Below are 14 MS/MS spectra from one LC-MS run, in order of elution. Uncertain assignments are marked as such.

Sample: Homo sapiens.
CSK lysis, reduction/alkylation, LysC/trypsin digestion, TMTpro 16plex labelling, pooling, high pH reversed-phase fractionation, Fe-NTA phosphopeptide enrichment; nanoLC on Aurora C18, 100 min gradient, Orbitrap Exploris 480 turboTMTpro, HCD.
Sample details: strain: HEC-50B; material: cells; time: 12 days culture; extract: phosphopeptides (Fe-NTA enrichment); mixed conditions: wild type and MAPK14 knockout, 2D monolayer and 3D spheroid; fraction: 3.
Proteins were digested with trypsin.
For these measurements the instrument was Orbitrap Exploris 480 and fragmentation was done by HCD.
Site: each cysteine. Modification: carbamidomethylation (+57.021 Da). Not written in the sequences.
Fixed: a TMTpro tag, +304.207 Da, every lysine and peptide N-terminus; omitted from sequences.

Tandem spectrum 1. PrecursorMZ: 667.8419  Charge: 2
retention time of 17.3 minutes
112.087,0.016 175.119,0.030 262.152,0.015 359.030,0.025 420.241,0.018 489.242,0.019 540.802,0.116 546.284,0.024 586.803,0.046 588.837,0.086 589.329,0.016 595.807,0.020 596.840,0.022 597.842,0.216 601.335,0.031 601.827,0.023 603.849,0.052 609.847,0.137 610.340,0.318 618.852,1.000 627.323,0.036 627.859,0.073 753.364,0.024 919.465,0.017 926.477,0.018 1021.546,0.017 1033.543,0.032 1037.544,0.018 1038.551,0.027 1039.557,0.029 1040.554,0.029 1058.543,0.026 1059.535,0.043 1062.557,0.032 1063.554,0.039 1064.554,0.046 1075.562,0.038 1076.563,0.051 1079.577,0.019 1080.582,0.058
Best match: TVSRASS(+79.97)SR
Confidence: 25%
Not ruled out: TVSRAS(+79.97)SSR (15%); other (60%)
Too few site-determining ions to place the modification firmly.
Marked peaks, taking the likeliest candidate: 175.12 = y1 +R; 262.15 = y2 +S; 489.24 = y5-H3PO4; 618.85 = precursor-H3PO4²⁺; 112.09 = R-NH3 immonium

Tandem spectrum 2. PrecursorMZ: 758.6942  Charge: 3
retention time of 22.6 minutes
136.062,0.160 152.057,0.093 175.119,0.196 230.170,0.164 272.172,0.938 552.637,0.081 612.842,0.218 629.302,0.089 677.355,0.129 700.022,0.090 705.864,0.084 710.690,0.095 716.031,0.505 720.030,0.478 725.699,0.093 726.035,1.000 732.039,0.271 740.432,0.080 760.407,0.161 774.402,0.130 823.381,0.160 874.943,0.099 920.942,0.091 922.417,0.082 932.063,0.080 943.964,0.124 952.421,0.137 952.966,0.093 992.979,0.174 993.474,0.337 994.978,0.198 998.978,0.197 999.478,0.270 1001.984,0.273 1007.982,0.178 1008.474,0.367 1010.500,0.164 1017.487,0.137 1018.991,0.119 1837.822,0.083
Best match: KNEEDEGHSNSS(+79.97)PR
Confidence: 90%
Not ruled out: KNEEDEGHSNS(+79.97)SPR (5%)
Too few site-determining ions to place the modification firmly.
Marked peaks, taking the likeliest candidate: 175.12 = y1 +R; 272.17 = y2 +P; 612.84 = b5²⁺; 677.36 = b6²⁺ +E; 705.86 = b7²⁺ +G; 774.40 = b8²⁺ +H; 874.94 = b10²⁺ +SN; 629.30 = y6-H3PO4; 823.38 = y8-H3PO4; 952.42 = y9-H3PO4; 952.97 = b12-H3PO4²⁺; 726.04 = precursor-H3PO4³⁺

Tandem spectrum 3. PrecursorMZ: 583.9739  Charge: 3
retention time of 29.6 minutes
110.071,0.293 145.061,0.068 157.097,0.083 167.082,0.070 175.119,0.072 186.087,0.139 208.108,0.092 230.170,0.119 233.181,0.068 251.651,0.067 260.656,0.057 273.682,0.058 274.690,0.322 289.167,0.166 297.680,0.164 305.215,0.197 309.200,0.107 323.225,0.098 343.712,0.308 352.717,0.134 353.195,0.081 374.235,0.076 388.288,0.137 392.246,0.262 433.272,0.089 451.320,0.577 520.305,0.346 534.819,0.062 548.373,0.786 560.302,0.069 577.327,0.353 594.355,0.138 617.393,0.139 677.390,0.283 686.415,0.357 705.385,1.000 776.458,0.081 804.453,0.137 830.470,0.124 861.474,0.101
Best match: SQGQVGSSS(+79.97)PK
Confidence: 98%
Not ruled out: nothing close
Marked peaks: 451.32 = y1 +K; 548.37 = y2 +P; 274.69 = y2²⁺; 392.25 = b1 +S; 520.31 = b2 +Q; 577.33 = b3 +G; 705.39 = b4 +Q; 804.45 = b5 +V; 861.47 = b6 +G; 617.39 = y3-H3PO4; 309.20 = y3-H3PO4²⁺; 352.72 = y4-H3PO4²⁺; 560.30 = b3-NH3; 677.39 = a4; 776.46 = a5; 145.06 = int GS; 157.10 = int VG; 186.09 = int QG; 305.22 = cleaved tag

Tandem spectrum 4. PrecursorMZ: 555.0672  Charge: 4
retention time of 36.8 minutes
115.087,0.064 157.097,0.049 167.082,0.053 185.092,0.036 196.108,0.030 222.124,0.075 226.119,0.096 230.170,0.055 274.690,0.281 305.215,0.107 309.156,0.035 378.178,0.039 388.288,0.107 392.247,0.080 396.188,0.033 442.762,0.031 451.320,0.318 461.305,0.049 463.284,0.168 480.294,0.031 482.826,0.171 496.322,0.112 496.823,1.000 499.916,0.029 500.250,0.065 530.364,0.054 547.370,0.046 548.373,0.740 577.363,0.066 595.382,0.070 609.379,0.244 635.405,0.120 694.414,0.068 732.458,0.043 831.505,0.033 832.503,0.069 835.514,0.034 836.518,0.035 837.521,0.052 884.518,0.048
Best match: SAPKPQTS(+79.97)PSPK
Confidence: 85%
Not ruled out: SAPKPQT(+79.97)SPSPK (15%)
Too few site-determining ions to place the modification firmly.
Marked peaks, taking the likeliest candidate: 451.32 = y1 +K; 548.37 = y2 +P; 274.69 = y2²⁺; 635.41 = y3 +S; 732.46 = y4 +P; 392.25 = b1 +S; 463.28 = b2 +A; 496.82 = b4²⁺ +PK; 609.38 = b6²⁺ +PQ; 530.36 = y2-H2O; 694.41 = b8-H3PO4²⁺; 157.10 = int PS-CO; 167.08 = int PS-H2O; 185.09 = int PS; 226.12 = int PQ; 305.22 = cleaved tag

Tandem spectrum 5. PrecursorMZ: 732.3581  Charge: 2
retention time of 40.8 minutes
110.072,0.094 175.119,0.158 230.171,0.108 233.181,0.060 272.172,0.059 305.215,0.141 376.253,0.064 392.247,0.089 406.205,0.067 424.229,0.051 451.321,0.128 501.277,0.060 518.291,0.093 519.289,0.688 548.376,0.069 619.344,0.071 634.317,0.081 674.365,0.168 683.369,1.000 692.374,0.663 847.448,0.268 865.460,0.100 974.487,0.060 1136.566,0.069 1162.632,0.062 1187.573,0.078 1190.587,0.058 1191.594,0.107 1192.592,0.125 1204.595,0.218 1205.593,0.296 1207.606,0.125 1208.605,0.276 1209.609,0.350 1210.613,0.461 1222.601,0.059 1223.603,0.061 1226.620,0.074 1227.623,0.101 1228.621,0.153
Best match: SGS(+79.97)TLDLSGSR
Confidence: 85%
Not ruled out: SGST(+79.97)LDLSGSR (15%)
Too few site-determining ions to place the modification firmly.
Marked peaks, taking the likeliest candidate: 175.12 = y1 +R; 406.21 = y4 +SGS; 519.29 = y5 +L; 634.32 = y6 +D; 392.25 = b1 +S; 501.28 = y5-H2O; 974.49 = y10-H3PO4; 518.29 = b3-H3PO4; 619.34 = b4-H3PO4; 847.45 = b6-H3PO4; 683.37 = precursor-H3PO4²⁺; 305.22 = cleaved tag

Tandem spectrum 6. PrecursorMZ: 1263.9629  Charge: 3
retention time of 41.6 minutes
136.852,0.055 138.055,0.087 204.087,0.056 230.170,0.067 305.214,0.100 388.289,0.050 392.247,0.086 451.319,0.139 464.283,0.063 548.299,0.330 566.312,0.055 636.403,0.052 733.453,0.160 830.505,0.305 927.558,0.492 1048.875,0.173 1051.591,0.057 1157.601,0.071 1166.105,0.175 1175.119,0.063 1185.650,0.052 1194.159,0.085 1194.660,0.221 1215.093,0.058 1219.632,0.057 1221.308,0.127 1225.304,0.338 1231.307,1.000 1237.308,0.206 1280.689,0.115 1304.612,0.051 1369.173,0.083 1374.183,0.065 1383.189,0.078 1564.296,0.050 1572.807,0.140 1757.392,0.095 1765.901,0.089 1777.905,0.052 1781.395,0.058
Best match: SSS(+79.97)PAGETEGDREPQARPGEGTAPLPPPGQK via the M+1 peak
Confidence: 50%
Not ruled out: SSSPAGET(+79.97)EGDREPQARPGEGTAPLPPPGQK via the M+1 peak (25%); SS(+79.97)SPAGETEGDREPQARPGEGTAPLPPPGQK via the M+1 peak (10%); other (15%)
Too few site-determining ions to place the modification firmly.
Marked peaks, taking the likeliest candidate: 451.32 = y1 +K; 636.40 = y3 +GQ; 733.45 = y4 +P; 830.51 = y5 +P; 927.56 = y6 +P; 464.28 = y6²⁺; 1051.59 = y18²⁺; 1194.16 = y20²⁺ +RE; 392.25 = b1 +S; 1185.65 = y20-NH3²⁺; 548.30 = b3-H3PO4; 305.21 = cleaved tag; 1194.66 = y20²⁺ 13C

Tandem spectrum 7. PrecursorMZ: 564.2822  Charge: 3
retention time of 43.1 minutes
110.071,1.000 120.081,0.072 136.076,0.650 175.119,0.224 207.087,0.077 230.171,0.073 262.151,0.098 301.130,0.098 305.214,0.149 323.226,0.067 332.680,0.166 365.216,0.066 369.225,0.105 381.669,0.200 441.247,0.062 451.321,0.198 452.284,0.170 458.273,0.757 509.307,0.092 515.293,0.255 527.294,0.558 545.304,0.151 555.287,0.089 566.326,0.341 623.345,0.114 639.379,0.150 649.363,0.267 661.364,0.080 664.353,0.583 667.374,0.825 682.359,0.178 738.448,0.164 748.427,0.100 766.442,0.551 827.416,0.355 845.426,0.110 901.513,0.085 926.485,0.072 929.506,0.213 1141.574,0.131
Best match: FGGTVYHS(+79.97)PVSR
Confidence: 99%
Not ruled out: nothing close
Marked peaks: 175.12 = y1 +R; 262.15 = y2 +S; 458.27 = y4 +PV; 381.67 = y6²⁺ +HS(+79.97); 452.28 = b1 +F; 509.31 = b2 +G; 566.33 = b3 +G; 667.37 = b4 +T; 766.44 = b5 +V; 929.51 = b6 +Y; 441.25 = y4-NH3; 527.29 = y5-H3PO4; 664.35 = y6-H3PO4; 332.68 = y6-H3PO4²⁺; 827.42 = y7-H3PO4; 926.49 = y8-H3PO4; 1141.57 = y11-H3PO4; 649.36 = b4-H2O; 748.43 = b5-H2O; 639.38 = a4; 738.45 = a5; 901.51 = a6; 301.13 = int YH; 110.07 = H immonium; 120.08 = F immonium; 136.08 = Y immonium; 305.21 = cleaved tag

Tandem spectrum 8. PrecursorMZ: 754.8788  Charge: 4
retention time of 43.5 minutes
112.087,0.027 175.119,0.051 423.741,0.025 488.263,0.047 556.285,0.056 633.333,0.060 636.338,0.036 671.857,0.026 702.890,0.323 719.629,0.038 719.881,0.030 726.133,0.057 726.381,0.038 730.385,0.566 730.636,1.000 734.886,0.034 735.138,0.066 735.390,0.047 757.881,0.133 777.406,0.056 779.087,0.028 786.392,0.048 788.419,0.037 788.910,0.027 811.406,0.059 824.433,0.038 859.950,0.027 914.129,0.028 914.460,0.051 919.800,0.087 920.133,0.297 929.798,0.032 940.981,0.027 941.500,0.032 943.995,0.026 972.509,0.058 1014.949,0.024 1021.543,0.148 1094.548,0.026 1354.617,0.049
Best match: GGGVRDEGPAAAGDGLGRPLGPTPSQS(+79.97)R
Confidence: 35%
Not ruled out: GGGVRDEGPAAAGDGLGRPLGPTPS(+79.97)QSR (35%); GGGVRDEGPAAAGDGLGRPLGPT(+79.97)PSQSR (15%)
Too few site-determining ions to place the modification firmly.
Marked peaks, taking the likeliest candidate: 175.12 = y1 +R; 423.74 = b6²⁺; 488.26 = b7²⁺ +E; 636.34 = b11²⁺; 671.86 = b12²⁺ +A; 757.88 = b14²⁺ +GD; 786.39 = b15²⁺ +G; 633.33 = b18³⁺ +LGR; 788.42 = b23³⁺; 556.29 = y5-H3PO4; 811.41 = y8-H3PO4; 1021.54 = y10-H3PO4; 702.89 = y14-H3PO4²⁺; 788.91 = y16-H3PO4²⁺; 824.43 = y17-H3PO4²⁺; 859.95 = y18-H3PO4²⁺; 944.00 = y20-H3PO4²⁺; 972.51 = y21-H3PO4²⁺; 1094.55 = y23-H3PO4²⁺; 940.98 = b18-NH3²⁺; 730.39 = precursor-H3PO4⁴⁺; 112.09 = R-NH3 immonium; 730.64 = precursor-H3PO4⁴⁺ 13C

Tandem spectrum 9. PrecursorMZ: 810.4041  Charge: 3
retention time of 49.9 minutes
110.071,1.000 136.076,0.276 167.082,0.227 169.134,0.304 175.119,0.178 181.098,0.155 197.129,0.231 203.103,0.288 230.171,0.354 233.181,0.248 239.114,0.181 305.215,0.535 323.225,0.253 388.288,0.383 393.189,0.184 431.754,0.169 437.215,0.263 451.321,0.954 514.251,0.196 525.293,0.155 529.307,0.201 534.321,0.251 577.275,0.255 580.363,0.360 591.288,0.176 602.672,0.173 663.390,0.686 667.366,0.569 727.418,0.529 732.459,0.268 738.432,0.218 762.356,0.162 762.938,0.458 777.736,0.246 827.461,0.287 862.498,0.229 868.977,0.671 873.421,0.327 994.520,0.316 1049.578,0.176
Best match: KLSSWDQAETPGHT(+79.97)PS
Confidence: 45%
Not ruled out: KLSSWDQAET(+79.97)PGHTPS (35%); other (20%)
Too few site-determining ions to place the modification firmly.
Marked peaks, taking the likeliest candidate: 203.10 = y2 +PS; 663.39 = b6²⁺; 727.42 = b7²⁺ +Q; 762.94 = b8²⁺ +A; 827.46 = b9²⁺ +E; 577.28 = y6-H3PO4; 868.98 = b10-H2O²⁺; 393.19 = int TPGH; 110.07 = H immonium; 305.22 = cleaved tag

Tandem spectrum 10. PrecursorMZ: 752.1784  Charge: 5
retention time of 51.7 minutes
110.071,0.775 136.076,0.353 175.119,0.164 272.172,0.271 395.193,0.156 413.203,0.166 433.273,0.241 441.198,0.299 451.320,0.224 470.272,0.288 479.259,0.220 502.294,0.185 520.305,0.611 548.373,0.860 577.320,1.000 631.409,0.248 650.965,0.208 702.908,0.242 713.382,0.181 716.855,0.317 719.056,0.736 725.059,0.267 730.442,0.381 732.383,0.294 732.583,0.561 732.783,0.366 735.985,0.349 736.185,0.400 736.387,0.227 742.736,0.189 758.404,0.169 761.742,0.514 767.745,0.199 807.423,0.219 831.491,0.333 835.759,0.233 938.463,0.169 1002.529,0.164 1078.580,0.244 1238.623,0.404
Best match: QSPLTYEDHGAPFAGHLPRGS(+79.97)PVTTREPTPR via the M+1 peak
Confidence: 90%
Not ruled out: nothing close
Marked peaks: 175.12 = y1 +R; 272.17 = y2 +P; 470.27 = y4 +PT; 479.26 = y8²⁺; 577.32 = y10²⁺ +PV; 433.27 = b1 +Q; 520.31 = b2 +S; 730.44 = b4 +PL; 831.49 = b5 +T; 1238.62 = b8 +YED; 716.86 = b10²⁺ +HG; 938.46 = b15²⁺; 502.29 = b2-H2O; 732.38 = precursor-H3PO4⁵⁺; 110.07 = H immonium; 136.08 = Y immonium; 732.58 = precursor-H3PO4⁵⁺ 13C; 732.78 = precursor-H3PO4⁵⁺ 13C2

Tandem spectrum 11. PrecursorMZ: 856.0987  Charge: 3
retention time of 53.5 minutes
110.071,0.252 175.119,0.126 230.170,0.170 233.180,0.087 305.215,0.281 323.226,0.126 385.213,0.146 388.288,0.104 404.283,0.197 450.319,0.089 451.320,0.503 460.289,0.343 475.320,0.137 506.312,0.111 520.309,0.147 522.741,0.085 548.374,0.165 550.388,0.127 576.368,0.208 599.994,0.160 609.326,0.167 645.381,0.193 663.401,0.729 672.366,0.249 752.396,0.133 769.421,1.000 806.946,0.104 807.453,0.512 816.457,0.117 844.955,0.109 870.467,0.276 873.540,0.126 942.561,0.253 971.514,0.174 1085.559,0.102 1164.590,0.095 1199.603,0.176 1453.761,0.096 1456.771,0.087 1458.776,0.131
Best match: VATSPIS(+79.97)PTENNTTPPDALTR
Confidence: 95%
Not ruled out: nothing close
Marked peaks: 175.12 = y1 +R; 460.29 = y4 +ALT; 672.37 = y6 +PD; 769.42 = y7 +P; 385.21 = y7²⁺; 870.47 = y8 +T; 971.51 = y9 +T; 1085.56 = y10 +N; 1199.60 = y11 +N; 404.28 = b1 +V; 475.32 = b2 +A; 576.37 = b3 +T; 663.40 = b4 +S; 873.54 = b6 +PI; 752.40 = y7-NH3; 942.56 = b7-H3PO4; 548.37 = a3; 305.22 = cleaved tag

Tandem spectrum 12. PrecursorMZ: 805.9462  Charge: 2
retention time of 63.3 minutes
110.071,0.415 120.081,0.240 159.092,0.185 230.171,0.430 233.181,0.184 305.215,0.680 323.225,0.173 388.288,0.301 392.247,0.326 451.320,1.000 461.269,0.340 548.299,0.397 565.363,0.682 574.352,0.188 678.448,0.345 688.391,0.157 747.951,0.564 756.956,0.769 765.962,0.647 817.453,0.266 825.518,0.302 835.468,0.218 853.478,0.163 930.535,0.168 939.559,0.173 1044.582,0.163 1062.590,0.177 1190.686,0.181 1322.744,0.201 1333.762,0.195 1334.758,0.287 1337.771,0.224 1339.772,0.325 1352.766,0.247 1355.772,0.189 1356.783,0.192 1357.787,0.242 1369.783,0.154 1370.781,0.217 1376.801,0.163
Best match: SS(+79.97)LNFLNK
Confidence: 98%
Not ruled out: nothing close
Marked peaks: 451.32 = y1 +K; 565.36 = y2 +N; 678.45 = y3 +L; 825.52 = y4 +F; 939.56 = y5 +N; 392.25 = b1 +S; 461.27 = b2-H3PO4; 574.35 = b3-H3PO4; 688.39 = b4-H3PO4; 835.47 = b5-H3PO4; 1062.59 = b7-H3PO4; 756.96 = precursor-H3PO4²⁺; 120.08 = F immonium; 305.22 = cleaved tag

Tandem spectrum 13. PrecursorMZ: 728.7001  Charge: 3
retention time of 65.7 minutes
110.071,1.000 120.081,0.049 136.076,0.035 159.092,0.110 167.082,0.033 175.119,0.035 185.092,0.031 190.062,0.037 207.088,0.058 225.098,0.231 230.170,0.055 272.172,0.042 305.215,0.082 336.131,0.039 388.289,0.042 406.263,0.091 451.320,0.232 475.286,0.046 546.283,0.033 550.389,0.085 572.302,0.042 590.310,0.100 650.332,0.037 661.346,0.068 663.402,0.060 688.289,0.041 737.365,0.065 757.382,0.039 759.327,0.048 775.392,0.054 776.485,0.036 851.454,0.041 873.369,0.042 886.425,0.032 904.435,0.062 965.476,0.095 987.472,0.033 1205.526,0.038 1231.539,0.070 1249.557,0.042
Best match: TDESLDWDS(+79.97)SLVK via the M+1 peak
Confidence: 45%
Not ruled out: TDESLDWDSS(+79.97)LVK via the M+1 peak (40%); other (15%)
Too few site-determining ions to place the modification firmly.
Marked peaks, taking the likeliest candidate: 451.32 = y1 +K; 550.39 = y2 +V; 406.26 = b1 +T; 650.33 = b3 +DE; 737.37 = b4 +S; 965.48 = b6 +LD; 159.09 = W immonium; 305.22 = cleaved tag

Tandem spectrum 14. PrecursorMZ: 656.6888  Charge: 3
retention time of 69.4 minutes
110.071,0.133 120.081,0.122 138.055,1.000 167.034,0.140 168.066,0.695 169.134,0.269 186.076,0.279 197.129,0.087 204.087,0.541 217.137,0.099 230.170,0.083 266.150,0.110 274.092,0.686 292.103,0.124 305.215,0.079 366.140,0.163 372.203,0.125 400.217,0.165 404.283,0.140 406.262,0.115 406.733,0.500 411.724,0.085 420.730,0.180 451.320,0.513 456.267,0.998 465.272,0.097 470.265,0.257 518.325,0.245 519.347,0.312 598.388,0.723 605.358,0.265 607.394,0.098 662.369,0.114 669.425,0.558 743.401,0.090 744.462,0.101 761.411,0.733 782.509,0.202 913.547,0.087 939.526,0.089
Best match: VNSSS(+79.97)PVMLAFK
Confidence: 75%
Not ruled out: VNSS(+79.97)SPVMLAFK (25%)
Too few site-determining ions to place the modification firmly.
Marked peaks, taking the likeliest candidate: 451.32 = y1 +K; 598.39 = y2 +F; 669.43 = y3 +A; 782.51 = y4 +L; 913.55 = y5 +M; 404.28 = b1 +V; 518.33 = b2 +N; 605.36 = b3 +S; 761.41 = b5-H3PO4; 120.08 = F immonium; 305.22 = cleaved tag